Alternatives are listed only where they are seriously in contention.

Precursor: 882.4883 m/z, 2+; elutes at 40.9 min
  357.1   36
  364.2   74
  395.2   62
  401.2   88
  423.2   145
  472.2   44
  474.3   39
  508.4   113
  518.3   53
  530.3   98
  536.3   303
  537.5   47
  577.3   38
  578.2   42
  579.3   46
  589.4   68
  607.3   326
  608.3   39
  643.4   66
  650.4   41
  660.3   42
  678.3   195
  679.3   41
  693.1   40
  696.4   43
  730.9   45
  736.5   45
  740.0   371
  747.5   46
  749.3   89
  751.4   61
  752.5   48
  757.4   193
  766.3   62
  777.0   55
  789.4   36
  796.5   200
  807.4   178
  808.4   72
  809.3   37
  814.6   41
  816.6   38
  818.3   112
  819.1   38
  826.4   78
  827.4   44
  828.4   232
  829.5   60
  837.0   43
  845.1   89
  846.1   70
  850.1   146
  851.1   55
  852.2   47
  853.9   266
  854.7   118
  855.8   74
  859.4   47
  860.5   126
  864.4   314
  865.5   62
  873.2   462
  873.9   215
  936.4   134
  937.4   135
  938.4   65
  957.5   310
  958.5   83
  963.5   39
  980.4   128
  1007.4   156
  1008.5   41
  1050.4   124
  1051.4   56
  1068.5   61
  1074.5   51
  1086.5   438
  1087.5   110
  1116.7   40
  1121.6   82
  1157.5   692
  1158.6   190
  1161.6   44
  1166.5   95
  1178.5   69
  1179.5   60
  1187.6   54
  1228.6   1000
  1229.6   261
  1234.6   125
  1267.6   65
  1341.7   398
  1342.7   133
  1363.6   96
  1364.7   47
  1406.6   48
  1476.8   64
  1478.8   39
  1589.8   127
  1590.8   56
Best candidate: TALHLAAEEANLELIR (99%)
Mods: none
Molecular formula: C77H130N22O25
Explained intensity: 65%
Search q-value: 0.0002
Measured neutral mass: 1762.962 Da
Fragment matches: y3+ at 401.2 | y4+ at 530.3 | y5+ at 643.4 | y6+ at 757.4 | y7+ at 828.4 | y8+ at 957.5 | y9+ at 1086.5 | y10+ at 1157.5 | y11+ at 1228.6 | y12+ at 1341.7 | y13+ at 1478.8 | y13++ at 740.0 | y14++ at 796.5 | b4+ at 423.2 | b5+ at 536.3 | b6+ at 607.3 | b7+ at 678.3 | b8+ at 807.4 | b9+ at 936.4 | b10+ at 1007.4 | b11+ at 1121.6 | b12+ at 1234.6 | b13+ at 1363.6 | b14+ at 1476.8 | b15+ at 1589.8 | y9-H2O+ at 1068.5 | b5-H2O+ at 518.3 | b7-H2O+ at 660.3 | b8-H2O+ at 789.4 | a4+ at 395.2 | p-H2O++ at 873.2 | b5+ 13C at 537.5 | b6+ 13C at 608.3 | b7+ 13C at 679.3 | b8+ 13C at 808.4 | y7+ 13C at 829.5 | y8+ 13C at 958.5 | b10+ 13C at 1008.5 | y9+ 13C at 1087.5 | y10+ 13C at 1158.6 | y11+ 13C at 1229.6 | y12+ 13C at 1342.7 | b13+ 13C at 1364.7 | b15+ 13C at 1590.8

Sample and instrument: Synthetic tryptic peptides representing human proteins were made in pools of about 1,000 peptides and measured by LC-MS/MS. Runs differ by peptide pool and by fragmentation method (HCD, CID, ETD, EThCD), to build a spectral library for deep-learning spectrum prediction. Synthetic tryptic peptide pools, 1 h LC gradient, Orbitrap Fusion Lumos, DDA with HCD, ion trap CID, ETD fragmentation methods. The sample: run type: standard; material: synthetic tryptic peptide pool. Fragmentation used: CID. MS2 resolution: low (0.5 m/z tolerance). No biological sample was used; the peptides were synthesised.